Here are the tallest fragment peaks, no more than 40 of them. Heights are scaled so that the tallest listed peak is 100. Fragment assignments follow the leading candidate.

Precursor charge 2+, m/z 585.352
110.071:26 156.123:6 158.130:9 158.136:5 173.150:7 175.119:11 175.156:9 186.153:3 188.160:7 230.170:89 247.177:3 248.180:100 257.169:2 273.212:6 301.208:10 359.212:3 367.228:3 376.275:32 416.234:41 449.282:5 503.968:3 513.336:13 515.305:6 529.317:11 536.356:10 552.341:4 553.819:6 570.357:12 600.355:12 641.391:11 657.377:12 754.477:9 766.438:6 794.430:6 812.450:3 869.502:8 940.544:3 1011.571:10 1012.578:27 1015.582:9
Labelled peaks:
230.170: intact tag
416.234: b2
376.275: y1
110.071: H immonium
513.336: y2
657.377: b5
600.355: b4
570.357: y3
641.391: y4
529.317: b3
301.208: b1
754.477: y5
869.502: y6
766.438: a6
794.430: b6
273.212: a1
Best hit: [+229.1629]-ADLAGHK[+229.1629]
Match probability: 0.99
Also possible: n/a
PTMs: a TMT 6/10/11-plex tag on the N-terminus and a TMT 6/10/11-plex tag on K7
Share of listed intensity explained: 55%
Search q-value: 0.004
Protein: Beta-enolase (ENO3, A0A669C1U1)
Position in protein: 165-171
Species: Oreochromis niloticus
Observed mass: 1168.689 Da
Order not shown by the fragments: none

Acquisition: Sample source (organism): Oreochromis niloticus niloticus. Experimental condition: fraction: 10. Proteins were subjected to digestion with trypsin. Acquisition details: instrument Q Exactive, fragmentation HCD.